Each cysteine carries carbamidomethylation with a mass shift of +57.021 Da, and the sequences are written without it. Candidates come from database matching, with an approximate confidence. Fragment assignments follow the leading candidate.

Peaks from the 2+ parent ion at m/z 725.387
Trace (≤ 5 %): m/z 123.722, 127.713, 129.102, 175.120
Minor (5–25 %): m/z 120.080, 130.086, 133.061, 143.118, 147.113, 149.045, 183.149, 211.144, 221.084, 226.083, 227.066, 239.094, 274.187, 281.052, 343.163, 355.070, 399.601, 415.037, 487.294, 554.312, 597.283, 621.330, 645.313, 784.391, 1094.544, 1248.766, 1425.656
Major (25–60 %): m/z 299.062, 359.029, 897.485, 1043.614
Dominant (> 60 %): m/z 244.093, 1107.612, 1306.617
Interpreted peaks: {"129.102": "y1-H2O", "130.086": "y1-NH3", "147.113": "y1", "183.149": "internal PI-CO", "211.144": "internal PI", "226.083": "b2-H2O", "227.066": "b2-NH3", "244.093": "b2", "343.163": "b3", "487.294": "internal PILY", "554.312": "y9^2+", "621.330": "y5", "784.391": "y6", "897.485": "y7", "1043.614": "y9-CH4SO", "1107.612": "y9"}
Matches: {"DQVPILYDM[Oxidation]LVK": "near certain, 99%"}
Molecular formula: C66H108N14O20S | Calculated monoisotopic mass: 1448.7585 Da | Explained intensity: 53% | Cleavages seen: 6 of 11 | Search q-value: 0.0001

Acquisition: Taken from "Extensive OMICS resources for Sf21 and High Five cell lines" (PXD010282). Species listed for the study: Spodoptera frugiperda and Trichoplusia ni. Digest: trypsin. Multiply charged fragments may be listed at their singly charged m/z, since the data were charge-deconvoluted.